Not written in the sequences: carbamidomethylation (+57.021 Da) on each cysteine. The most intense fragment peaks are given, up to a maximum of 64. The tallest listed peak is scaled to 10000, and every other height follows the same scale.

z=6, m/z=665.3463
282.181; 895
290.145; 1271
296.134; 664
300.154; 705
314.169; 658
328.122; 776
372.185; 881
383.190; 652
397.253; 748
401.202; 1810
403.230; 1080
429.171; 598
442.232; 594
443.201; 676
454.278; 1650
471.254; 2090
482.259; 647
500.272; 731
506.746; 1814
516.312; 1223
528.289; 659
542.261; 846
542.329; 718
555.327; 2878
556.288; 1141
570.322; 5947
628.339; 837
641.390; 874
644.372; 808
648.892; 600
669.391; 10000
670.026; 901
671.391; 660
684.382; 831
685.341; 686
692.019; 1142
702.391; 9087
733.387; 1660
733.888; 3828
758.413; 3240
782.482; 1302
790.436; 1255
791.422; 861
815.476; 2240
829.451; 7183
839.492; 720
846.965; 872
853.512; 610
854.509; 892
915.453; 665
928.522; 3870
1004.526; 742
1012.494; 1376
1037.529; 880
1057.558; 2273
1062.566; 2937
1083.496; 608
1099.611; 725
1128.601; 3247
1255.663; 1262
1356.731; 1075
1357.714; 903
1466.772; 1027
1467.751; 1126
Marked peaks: y3 +HLK 397.25; y4 +G 454.28; y5 +T 555.33; y6 +F 702.39; y7 +L 815.48; y10 +GNL 1099.61; b3 +KQD 372.19; b4 +V 471.25; b5 +V 570.32; b6 +V 669.39; b7 +L 782.48; b8 +G 839.49; y6-H2O 684.38; y12-H2O 1255.66; y12-H2O(2+) 628.34; a5 542.33; internal TGH 296.13; internal DVV 314.17; internal FTGH 443.20
Peptide matches:
  KQDVVVLGSQEGAMHTALTGATEIQM[Oxidation]SSGNLLFTGHLK as its M+2 isotope: outside chance
  KQDVVVLGSQEGAM[Oxidation]HTALTGATEIQMSSGNLLFTGHLK as its M+2 isotope: outside chance
  KQDVVVLGSQEGAM[Oxidation]HTALTGATEIQMSSGNILFTGHLK as its M+2 isotope: outside chance
  KQDVVVIGSQEGAM[Oxidation]HTALTGATEIQMSSGNLLFTGHLK as its M+2 isotope: outside chance

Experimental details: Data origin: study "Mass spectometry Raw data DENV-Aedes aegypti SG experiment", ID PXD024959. Species listed for the study: Aedes aegypti and Dengue virus. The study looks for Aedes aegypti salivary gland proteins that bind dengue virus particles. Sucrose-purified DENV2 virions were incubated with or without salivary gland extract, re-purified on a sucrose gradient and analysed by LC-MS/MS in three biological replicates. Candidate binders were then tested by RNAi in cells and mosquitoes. Proteins were cut into peptides with trypsin.